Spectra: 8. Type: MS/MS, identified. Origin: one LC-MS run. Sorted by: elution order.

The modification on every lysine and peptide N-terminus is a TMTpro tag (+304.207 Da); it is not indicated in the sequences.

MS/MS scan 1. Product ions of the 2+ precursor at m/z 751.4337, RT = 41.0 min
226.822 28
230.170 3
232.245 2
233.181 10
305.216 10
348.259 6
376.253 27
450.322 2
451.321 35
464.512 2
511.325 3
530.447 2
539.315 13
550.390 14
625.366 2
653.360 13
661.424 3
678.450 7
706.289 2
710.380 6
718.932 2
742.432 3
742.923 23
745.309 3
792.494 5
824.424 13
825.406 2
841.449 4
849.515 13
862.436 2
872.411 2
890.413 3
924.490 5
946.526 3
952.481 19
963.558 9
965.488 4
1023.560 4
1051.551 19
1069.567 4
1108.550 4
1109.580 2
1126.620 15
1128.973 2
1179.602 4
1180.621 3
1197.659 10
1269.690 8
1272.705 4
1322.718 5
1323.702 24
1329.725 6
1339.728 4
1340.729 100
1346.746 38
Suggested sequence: AYNGNQVK (prob. 0.99)
Mass error: -1.1 ppm; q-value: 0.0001; From protein: Site-specific DNA inversion stimulation factor (fis, Q6MRN6); Protein's organism: Bdellovibrio bacteriovorus
Assignments:
226.822 28 n/a
230.170 3 n/a
232.245 2 n/a
233.181 10 n/a
305.216 10 cleaved tag
348.259 6 a(1)
376.253 27 b(1)
450.322 2 n/a
451.321 35 y(1)
464.512 2 n/a
511.325 3 a(2)
530.447 2 n/a
539.315 13 b(2)
550.390 14 y(2)
625.366 2 a(3)
653.360 13 b(3)
661.424 3 y(3)-NH3
678.450 7 y(3)
706.289 2 n/a
710.380 6 b(4)
718.932 2 n/a
742.432 3 prec-H2O²⁺
742.923 23 prec-NH3²⁺
745.309 3 n/a
792.494 5 y(4)
824.424 13 b(5)
825.406 2 n/a
841.449 4 n/a
849.515 13 y(5)
862.436 2 n/a
872.411 2 n/a
890.413 3 n/a
924.490 5 a(6)
946.526 3 y(6)-NH3
952.481 19 b(6)
963.558 9 y(6)
965.488 4 n/a
1023.560 4 a(7)
1051.551 19 b(7)
1069.567 4 n/a
1108.550 4 n/a
1109.580 2 n/a
1126.620 15 y(7)
1128.973 2 n/a
1179.602 4 n/a
1180.621 3 n/a
1197.659 10 n/a
1269.690 8 n/a
1272.705 4 n/a
1322.718 5 n/a
1323.702 24 n/a
1329.725 6 n/a
1339.728 4 n/a
1340.729 100 n/a
1346.746 38 n/a

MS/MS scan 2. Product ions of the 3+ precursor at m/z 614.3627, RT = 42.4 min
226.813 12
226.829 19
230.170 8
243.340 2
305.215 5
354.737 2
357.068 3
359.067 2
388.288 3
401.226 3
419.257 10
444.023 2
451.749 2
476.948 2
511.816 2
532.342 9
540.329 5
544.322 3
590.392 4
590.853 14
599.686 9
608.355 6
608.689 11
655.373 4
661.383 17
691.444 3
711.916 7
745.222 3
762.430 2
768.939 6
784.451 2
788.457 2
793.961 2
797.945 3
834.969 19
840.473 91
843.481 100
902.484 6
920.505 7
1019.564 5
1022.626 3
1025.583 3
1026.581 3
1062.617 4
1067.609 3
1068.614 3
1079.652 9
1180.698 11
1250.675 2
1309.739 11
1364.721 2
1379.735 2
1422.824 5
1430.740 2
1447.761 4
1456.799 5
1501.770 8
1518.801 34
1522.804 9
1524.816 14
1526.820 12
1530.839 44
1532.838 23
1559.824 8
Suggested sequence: NLETGTVNTKR (prob. 0.99)
Mass error: -0.0 ppm; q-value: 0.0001; From protein: DNA topoisomerase (ATP-hydrolyzing) (top6A, Q6MJB7); Protein's organism: Bdellovibrio bacteriovorus
Assignments:
226.813 12 n/a
226.829 19 n/a
230.170 8 n/a
243.340 2 n/a
305.215 5 cleaved tag
354.737 2 y(3)²⁺
357.068 3 n/a
359.067 2 n/a
388.288 3 n/a
401.226 3 n/a
419.257 10 b(1)
444.023 2 n/a
451.749 2 n/a
476.948 2 n/a
511.816 2 y(6)²⁺
532.342 9 b(2)
540.329 5 y(7)²⁺
544.322 3 n/a
590.392 4 y(2)-NH3
590.853 14 y(8)²⁺
599.686 9 n/a
608.355 6 prec-H2O³⁺
608.689 11 prec-NH3³⁺
655.373 4 y(9)²⁺
661.383 17 b(3)
691.444 3 y(3)-NH3
711.916 7 y(10)²⁺
745.222 3 n/a
762.430 2 b(4)
768.939 6 n/a
784.451 2 n/a
788.457 2 n/a
793.961 2 n/a
797.945 3 n/a
834.969 19 n/a
840.473 91 n/a
843.481 100 n/a
902.484 6 b(6)-H2O
920.505 7 b(6)
1019.564 5 b(7)
1022.626 3 y(6)
1025.583 3 n/a
1026.581 3 n/a
1062.617 4 y(7)-NH3
1067.609 3 n/a
1068.614 3 n/a
1079.652 9 y(7)
1180.698 11 y(8)
1250.675 2 n/a
1309.739 11 y(9)
1364.721 2 n/a
1379.735 2 n/a
1422.824 5 y(10)
1430.740 2 n/a
1447.761 4 n/a
1456.799 5 n/a
1501.770 8 n/a
1518.801 34 n/a
1522.804 9 n/a
1524.816 14 n/a
1526.820 12 n/a
1530.839 44 n/a
1532.838 23 n/a
1559.824 8 n/a

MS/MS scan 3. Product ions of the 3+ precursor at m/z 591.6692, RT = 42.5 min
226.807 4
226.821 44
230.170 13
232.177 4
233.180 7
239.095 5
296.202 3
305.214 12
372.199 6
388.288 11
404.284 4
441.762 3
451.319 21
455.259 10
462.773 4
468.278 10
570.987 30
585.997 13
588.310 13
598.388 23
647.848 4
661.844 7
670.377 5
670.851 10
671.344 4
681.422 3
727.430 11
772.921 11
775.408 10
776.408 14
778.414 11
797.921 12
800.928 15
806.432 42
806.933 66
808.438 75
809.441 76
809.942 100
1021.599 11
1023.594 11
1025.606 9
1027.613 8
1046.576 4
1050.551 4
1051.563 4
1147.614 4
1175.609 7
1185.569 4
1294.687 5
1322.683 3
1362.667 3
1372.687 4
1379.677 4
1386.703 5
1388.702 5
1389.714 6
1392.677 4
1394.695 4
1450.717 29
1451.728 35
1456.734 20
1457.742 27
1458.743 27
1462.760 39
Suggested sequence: YVRGEHEFK (prob. 0.90)
Mass error: -0.5 ppm; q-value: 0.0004; From protein: Restriction endonuclease type I HsdR N-terminal domain-containing protein (Bd2673, Q6MJU5); Protein's organism: Bdellovibrio bacteriovorus
Assignments:
226.807 4 n/a
226.821 44 n/a
230.170 13 n/a
232.177 4 n/a
233.180 7 n/a
239.095 5 n/a
296.202 3 n/a
305.214 12 cleaved tag
372.199 6 n/a
388.288 11 n/a
404.284 4 n/a
441.762 3 n/a
451.319 21 y(1)
455.259 10 b(5)²⁺
462.773 4 n/a
468.278 10 b(1)
570.987 30 n/a
585.997 13 prec-NH3³⁺
588.310 13 b(7)²⁺
598.388 23 y(2)
647.848 4 n/a
661.844 7 b(8)²⁺
670.377 5 n/a
670.851 10 n/a
671.344 4 n/a
681.422 3 n/a
727.430 11 y(3)
772.921 11 n/a
775.408 10 n/a
776.408 14 n/a
778.414 11 n/a
797.921 12 n/a
800.928 15 n/a
806.432 42 n/a
806.933 66 n/a
808.438 75 n/a
809.441 76 n/a
809.942 100 n/a
1021.599 11 n/a
1023.594 11 n/a
1025.606 9 n/a
1027.613 8 n/a
1046.576 4 b(6)
1050.551 4 y(6)
1051.563 4 y(6) iso1
1147.614 4 a(7)
1175.609 7 b(7)
1185.569 4 n/a
1294.687 5 a(8)
1322.683 3 b(8)
1362.667 3 n/a
1372.687 4 n/a
1379.677 4 n/a
1386.703 5 n/a
1388.702 5 n/a
1389.714 6 n/a
1392.677 4 n/a
1394.695 4 n/a
1450.717 29 n/a
1451.728 35 n/a
1456.734 20 n/a
1457.742 27 n/a
1458.743 27 n/a
1462.760 39 n/a

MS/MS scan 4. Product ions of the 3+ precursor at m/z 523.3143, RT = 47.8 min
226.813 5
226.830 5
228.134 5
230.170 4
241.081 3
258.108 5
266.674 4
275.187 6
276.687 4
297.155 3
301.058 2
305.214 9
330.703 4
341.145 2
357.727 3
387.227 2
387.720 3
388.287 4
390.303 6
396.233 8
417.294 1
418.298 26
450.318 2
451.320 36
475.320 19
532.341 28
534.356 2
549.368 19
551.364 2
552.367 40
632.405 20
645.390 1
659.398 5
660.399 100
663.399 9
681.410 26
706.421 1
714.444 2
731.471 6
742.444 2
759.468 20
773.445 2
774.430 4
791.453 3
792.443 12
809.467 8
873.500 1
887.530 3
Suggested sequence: IGGQVQETK (prob. 0.99)
Mass error: -1.0 ppm; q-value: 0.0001; From protein: Alkyl hydroperoxide reductase, subunit F (ahpF, Q6MK91); Protein's organism: Bdellovibrio bacteriovorus
Assignments:
226.813 5 n/a
226.830 5 n/a
228.134 5 internal QV
230.170 4 n/a
241.081 3 n/a
258.108 5 internal QE
266.674 4 n/a
275.187 6 n/a
276.687 4 y(2)²⁺
297.155 3 n/a
301.058 2 n/a
305.214 9 cleaved tag
330.703 4 n/a
341.145 2 n/a
357.727 3 n/a
387.227 2 n/a
387.720 3 n/a
388.287 4 n/a
390.303 6 a(1)
396.233 8 y(4)-H2O²⁺
417.294 1 n/a
418.298 26 b(1)
450.318 2 n/a
451.320 36 y(1)
475.320 19 b(2)
532.341 28 b(3)
534.356 2 y(2)-H2O
549.368 19 n/a
551.364 2 n/a
552.367 40 y(2)
632.405 20 a(4)
645.390 1 n/a
659.398 5 n/a
660.399 100 b(4)
663.399 9 y(3)-H2O
681.410 26 y(3)
706.421 1 n/a
714.444 2 n/a
731.471 6 a(5)
742.444 2 b(5)-NH3
759.468 20 b(5)
773.445 2 n/a
774.430 4 n/a
791.453 3 y(4)-H2O
792.443 12 y(4)-NH3
809.467 8 y(4)
873.500 1 n/a
887.530 3 b(6)

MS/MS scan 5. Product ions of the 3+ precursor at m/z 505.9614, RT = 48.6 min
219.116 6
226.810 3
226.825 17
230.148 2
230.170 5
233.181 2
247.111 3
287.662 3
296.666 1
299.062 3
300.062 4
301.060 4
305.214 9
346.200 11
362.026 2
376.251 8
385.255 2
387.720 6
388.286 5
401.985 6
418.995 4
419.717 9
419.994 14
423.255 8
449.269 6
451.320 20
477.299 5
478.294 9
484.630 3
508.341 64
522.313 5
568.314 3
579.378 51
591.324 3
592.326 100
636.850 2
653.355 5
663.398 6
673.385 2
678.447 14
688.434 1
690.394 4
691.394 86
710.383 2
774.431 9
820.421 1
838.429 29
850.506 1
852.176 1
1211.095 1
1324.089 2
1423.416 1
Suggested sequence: ATDVM(ox)VAGK (prob. 0.99)
Mass error: +0.0 ppm; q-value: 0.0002; From protein: Adenosylhomocysteinase (ahcY, Q6MNC0); Protein's organism: Bdellovibrio bacteriovorus
Assignments:
219.116 6 internal VM(ox)-CO
226.810 3 n/a
226.825 17 n/a
230.148 2 n/a
230.170 5 n/a
233.181 2 n/a
247.111 3 internal VM(ox)
287.662 3 n/a
296.666 1 n/a
299.062 3 n/a
300.062 4 n/a
301.060 4 n/a
305.214 9 cleaved tag
346.200 11 n/a
362.026 2 n/a
376.251 8 b(1)
385.255 2 n/a
387.720 6 n/a
388.286 5 n/a
401.985 6 n/a
418.995 4 n/a
419.717 9 n/a
419.994 14 n/a
423.255 8 n/a
449.269 6 n/a
451.320 20 y(1)
477.299 5 b(2)
478.294 9 n/a
484.630 3 prec-CH4SO³⁺
508.341 64 y(2)
522.313 5 n/a
568.314 3 n/a
579.378 51 y(3)
591.324 3 n/a
592.326 100 b(3)
636.850 2 n/a
653.355 5 n/a
663.398 6 a(4)
673.385 2 b(4)-H2O
678.447 14 y(4)
688.434 1 n/a
690.394 4 n/a
691.394 86 b(4)
710.383 2 n/a
774.431 9 b(5)-CH4SO
820.421 1 b(5)-H2O
838.429 29 b(5)
850.506 1 n/a
852.176 1 n/a
1211.095 1 n/a
1324.089 2 n/a
1423.416 1 n/a

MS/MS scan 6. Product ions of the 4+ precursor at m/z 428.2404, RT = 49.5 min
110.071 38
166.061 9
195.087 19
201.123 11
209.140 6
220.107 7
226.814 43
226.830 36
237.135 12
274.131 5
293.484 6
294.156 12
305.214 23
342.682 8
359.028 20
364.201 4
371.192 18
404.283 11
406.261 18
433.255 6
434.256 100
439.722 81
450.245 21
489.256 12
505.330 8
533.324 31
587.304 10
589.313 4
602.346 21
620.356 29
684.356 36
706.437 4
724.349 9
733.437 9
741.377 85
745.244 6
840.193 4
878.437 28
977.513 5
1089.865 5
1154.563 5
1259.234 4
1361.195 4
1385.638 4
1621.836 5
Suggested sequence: EVSLVHGPHFQR (prob. 0.99)
Mass error: -0.5 ppm; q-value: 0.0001; From protein: DNA-binding transcriptional regulator OxyR (B9G79_06215, A0A1Z3N6W4); Protein's organism: Bdellovibrio bacteriovorus
Assignments:
110.071 38 immonium H
166.061 9 n/a
195.087 19 internal HG
201.123 11 internal SL
209.140 6 internal VH-CO
220.107 7 n/a
226.814 43 n/a
226.830 36 n/a
237.135 12 internal VH
274.131 5 n/a
293.484 6 y(7)³⁺
294.156 12 y(4)²⁺
305.214 23 cleaved tag
342.682 8 y(5)²⁺
359.028 20 n/a
364.201 4 y(9)³⁺
371.192 18 y(6)²⁺
404.283 11 n/a
406.261 18 a(1)
433.255 6 n/a
434.256 100 b(1)
439.722 81 y(7)²⁺
450.245 21 y(3)
489.256 12 y(8)²⁺
505.330 8 a(2)
533.324 31 b(2)
587.304 10 y(4)
589.313 4 y(10)²⁺
602.346 21 b(3)-H2O
620.356 29 b(3)
684.356 36 y(5)
706.437 4 n/a
724.349 9 y(6)-NH3
733.437 9 b(4)
741.377 85 y(6)
745.244 6 n/a
840.193 4 n/a
878.437 28 y(7)
977.513 5 y(8)
1089.865 5 n/a
1154.563 5 n/a
1259.234 4 n/a
1361.195 4 n/a
1385.638 4 n/a
1621.836 5 n/a

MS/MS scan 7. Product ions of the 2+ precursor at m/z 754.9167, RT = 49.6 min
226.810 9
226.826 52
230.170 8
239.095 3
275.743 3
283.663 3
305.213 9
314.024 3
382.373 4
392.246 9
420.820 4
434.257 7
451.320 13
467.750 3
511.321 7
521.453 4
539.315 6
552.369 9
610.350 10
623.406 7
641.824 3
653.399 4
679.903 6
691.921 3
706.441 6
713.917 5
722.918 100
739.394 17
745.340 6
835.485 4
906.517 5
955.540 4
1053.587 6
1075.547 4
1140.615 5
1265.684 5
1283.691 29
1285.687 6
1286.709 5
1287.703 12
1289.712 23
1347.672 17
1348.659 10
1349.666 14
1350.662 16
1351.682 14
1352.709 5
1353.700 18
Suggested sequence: SFAEM(ox)ATK (prob. 0.90)
Mass error: -0.9 ppm; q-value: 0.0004; From protein: Aminopeptidase (B9G79_06505, A0A1Z3N6X9); Protein's organism: Bdellovibrio bacteriovorus
Assignments:
226.810 9 n/a
226.826 52 n/a
230.170 8 n/a
239.095 3 n/a
275.743 3 n/a
283.663 3 n/a
305.213 9 cleaved tag
314.024 3 n/a
382.373 4 n/a
392.246 9 b(1)
420.820 4 n/a
434.257 7 n/a
451.320 13 y(1)
467.750 3 n/a
511.321 7 a(2)
521.453 4 n/a
539.315 6 b(2)
552.369 9 y(2)
610.350 10 b(3)
623.406 7 y(3)
641.824 3 n/a
653.399 4 n/a
679.903 6 n/a
691.921 3 n/a
706.441 6 y(4)-CH4SO
713.917 5 n/a
722.918 100 prec-CH4SO²⁺
739.394 17 b(4)
745.340 6 n/a
835.485 4 y(5)-CH4SO
906.517 5 y(6)-CH4SO
955.540 4 n/a
1053.587 6 y(7)-CH4SO
1075.547 4 n/a
1140.615 5 n/a
1265.684 5 n/a
1283.691 29 n/a
1285.687 6 n/a
1286.709 5 n/a
1287.703 12 n/a
1289.712 23 n/a
1347.672 17 n/a
1348.659 10 n/a
1349.666 14 n/a
1350.662 16 n/a
1351.682 14 n/a
1352.709 5 n/a
1353.700 18 n/a

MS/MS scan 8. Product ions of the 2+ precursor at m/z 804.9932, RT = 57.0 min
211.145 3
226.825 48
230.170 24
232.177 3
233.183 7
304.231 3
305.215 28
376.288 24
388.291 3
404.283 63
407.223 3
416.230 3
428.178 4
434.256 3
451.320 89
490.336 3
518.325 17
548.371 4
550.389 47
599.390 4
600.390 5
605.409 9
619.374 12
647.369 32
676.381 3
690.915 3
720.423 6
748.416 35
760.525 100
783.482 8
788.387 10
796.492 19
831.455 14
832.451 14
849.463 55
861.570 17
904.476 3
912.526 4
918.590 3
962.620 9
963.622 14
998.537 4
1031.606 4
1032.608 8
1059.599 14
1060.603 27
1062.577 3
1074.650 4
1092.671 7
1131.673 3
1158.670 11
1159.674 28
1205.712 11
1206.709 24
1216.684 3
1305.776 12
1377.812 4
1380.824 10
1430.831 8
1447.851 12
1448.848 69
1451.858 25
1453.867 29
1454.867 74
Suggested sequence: VNETTPIVK (prob. 0.99)
Mass error: -1.6 ppm; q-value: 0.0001; From protein: Survival protein SurA (surA, Q6MRQ7); Protein's organism: Bdellovibrio bacteriovorus
Assignments:
211.145 3 internal PI
226.825 48 n/a
230.170 24 n/a
232.177 3 n/a
233.183 7 n/a
304.231 3 n/a
305.215 28 cleaved tag
376.288 24 a(1)
388.291 3 n/a
404.283 63 b(1)
407.223 3 n/a
416.230 3 n/a
428.178 4 n/a
434.256 3 n/a
451.320 89 y(1)
490.336 3 a(2)
518.325 17 b(2)
548.371 4 n/a
550.389 47 y(2)
599.390 4 n/a
600.390 5 n/a
605.409 9 n/a
619.374 12 a(3)
647.369 32 b(3)
676.381 3 n/a
690.915 3 n/a
720.423 6 a(4)
748.416 35 b(4)
760.525 100 y(4)
783.482 8 n/a
788.387 10 n/a
796.492 19 n/a
831.455 14 b(5)-H2O
832.451 14 b(5)-H2O iso1
849.463 55 b(5)
861.570 17 y(5)
904.476 3 n/a
912.526 4 n/a
918.590 3 n/a
962.620 9 y(6)
963.622 14 n/a
998.537 4 n/a
1031.606 4 a(7)
1032.608 8 n/a
1059.599 14 b(7)
1060.603 27 n/a
1062.577 3 n/a
1074.650 4 n/a
1092.671 7 n/a
1131.673 3 n/a
1158.670 11 b(8)
1159.674 28 n/a
1205.712 11 y(8)
1206.709 24 n/a
1216.684 3 n/a
1305.776 12 n/a
1377.812 4 n/a
1380.824 10 n/a
1430.831 8 n/a
1447.851 12 n/a
1448.848 69 n/a
1451.858 25 n/a
1453.867 29 n/a
1454.867 74 n/a

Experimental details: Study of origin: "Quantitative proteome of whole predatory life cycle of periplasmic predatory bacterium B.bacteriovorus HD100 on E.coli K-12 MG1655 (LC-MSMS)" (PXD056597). Biological source: Bdellovibrio bacteriovorus HD100. Protein cleavage by trypsin. Instrument for these spectra: Orbitrap Fusion Lumos.